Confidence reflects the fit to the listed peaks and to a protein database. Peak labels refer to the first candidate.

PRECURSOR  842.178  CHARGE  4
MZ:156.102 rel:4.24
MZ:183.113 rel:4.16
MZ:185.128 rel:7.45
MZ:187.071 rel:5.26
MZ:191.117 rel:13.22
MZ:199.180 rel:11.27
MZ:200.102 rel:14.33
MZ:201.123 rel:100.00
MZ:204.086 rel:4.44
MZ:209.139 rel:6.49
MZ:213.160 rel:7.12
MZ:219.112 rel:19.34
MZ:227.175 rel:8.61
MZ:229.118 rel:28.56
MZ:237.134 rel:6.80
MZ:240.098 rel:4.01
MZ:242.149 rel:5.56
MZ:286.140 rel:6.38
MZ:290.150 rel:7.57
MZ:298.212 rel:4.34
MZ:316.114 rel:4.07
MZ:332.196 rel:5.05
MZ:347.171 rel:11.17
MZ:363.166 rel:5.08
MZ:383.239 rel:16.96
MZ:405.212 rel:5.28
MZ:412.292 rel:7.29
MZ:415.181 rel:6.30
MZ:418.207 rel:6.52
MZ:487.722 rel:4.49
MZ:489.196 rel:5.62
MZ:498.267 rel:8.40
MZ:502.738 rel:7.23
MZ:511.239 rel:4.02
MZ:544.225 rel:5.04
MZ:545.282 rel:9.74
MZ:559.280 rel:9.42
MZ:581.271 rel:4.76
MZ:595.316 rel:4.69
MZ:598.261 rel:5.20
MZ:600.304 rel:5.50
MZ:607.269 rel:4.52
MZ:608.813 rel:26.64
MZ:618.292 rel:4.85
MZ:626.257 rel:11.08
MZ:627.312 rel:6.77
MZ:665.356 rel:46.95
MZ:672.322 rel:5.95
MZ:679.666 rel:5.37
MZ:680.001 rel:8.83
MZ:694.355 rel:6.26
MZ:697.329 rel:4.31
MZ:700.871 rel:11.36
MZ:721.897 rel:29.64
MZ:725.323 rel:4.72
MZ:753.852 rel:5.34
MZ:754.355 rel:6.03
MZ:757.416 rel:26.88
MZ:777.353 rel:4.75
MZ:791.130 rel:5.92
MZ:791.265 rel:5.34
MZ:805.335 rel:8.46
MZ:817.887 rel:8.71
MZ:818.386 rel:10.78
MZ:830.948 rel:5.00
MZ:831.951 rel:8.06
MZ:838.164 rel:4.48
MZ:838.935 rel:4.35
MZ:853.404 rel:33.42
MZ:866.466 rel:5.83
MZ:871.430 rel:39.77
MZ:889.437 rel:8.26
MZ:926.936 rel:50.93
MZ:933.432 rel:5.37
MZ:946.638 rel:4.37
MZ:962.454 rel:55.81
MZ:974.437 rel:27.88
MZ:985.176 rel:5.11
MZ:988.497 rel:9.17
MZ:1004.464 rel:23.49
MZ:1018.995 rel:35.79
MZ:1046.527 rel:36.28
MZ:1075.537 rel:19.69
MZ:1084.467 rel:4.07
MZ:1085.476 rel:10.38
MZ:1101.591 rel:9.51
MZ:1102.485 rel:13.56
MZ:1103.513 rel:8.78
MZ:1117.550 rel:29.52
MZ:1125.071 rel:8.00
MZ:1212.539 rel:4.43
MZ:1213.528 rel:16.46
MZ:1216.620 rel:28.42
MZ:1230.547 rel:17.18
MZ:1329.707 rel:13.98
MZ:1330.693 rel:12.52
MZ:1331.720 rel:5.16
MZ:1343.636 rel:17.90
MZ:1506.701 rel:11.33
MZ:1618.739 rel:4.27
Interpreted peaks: int AL = 185.13, int GE = 187.07, int AF-CO = 191.12, int LI-CO = 199.18, int AQ = 200.10, a2 = 201.12, int HV-CO = 209.14, int LV = 213.16, int AF = 219.11, int LI = 227.18, b2 = 229.12, int HV = 237.13, int LQ = 242.15, b3 = 286.14, int AFA = 290.15, int LIA = 298.21, int GEE = 316.11, int IAF = 332.20, int FAQ = 347.17, int AQY = 363.17, y3 = 383.24, int QYL = 405.21, int KALV = 412.29, b4 = 415.18, int AFAQ = 418.21, y8 2+ = 487.72, int PFED = 489.20, y4 = 498.27, b9 2+ = 502.74, b5 = 544.23, b10 2+ = 559.28, b11-NH3 2+ = 600.30, y10-NH3 2+ = 607.27, b11 2+ = 608.81, y15 3+ = 618.29, int PFEDH = 626.26, y5 = 627.31, b12 2+ = 665.36, y11 2+ = 672.32, y17 3+ = 679.67, y17 3+ M+1 = 680.00, b13 2+ = 721.90, int PFEDHV = 725.32, y12 2+ = 753.85, y12 2+ M+1 = 754.36, b14 2+ = 757.42, b7 = 805.34, y13 2+ = 817.89, y13 2+ M+1 = 818.39, b15 2+ = 830.95, y14 2+ = 853.40, b16 2+ = 866.47, y7 = 871.43, y15 2+ = 926.94, b8 = 933.43, y16 2+ = 962.45, y8 = 974.44, b9 = 1004.46, y17 2+ = 1019.00, y27 3+ = 1046.53, y18 2+ = 1075.54, y9-NH3 = 1085.48, y9 = 1102.49, b10 = 1117.55, y19 2+ = 1125.07, y10-H2O = 1212.54, y10-NH3 = 1213.53, b11 = 1216.62, y10 = 1230.55, b12 = 1329.71, y11 = 1343.64, y12 = 1506.70
Top hit: DLGEENFKALVLIAFAQYLQQCPFEDHVK (confident)
Molecular formula: C155H233N37O45S
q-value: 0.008
Order not shown by the fragments: D1-L2, N6-F7, P23-F24, H27-K29

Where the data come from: Tissue samples come in paired C and N pieces from nine donors (G2–G10), possibly cancer and adjacent normal tissue. Plasma and RB samples were processed in triplicate with additional pretreatment variants (SMSC, RPR). The sample: material: plasma. The protein sample was treated with trypsin for digestion. The data were collected using HCD fragmentation.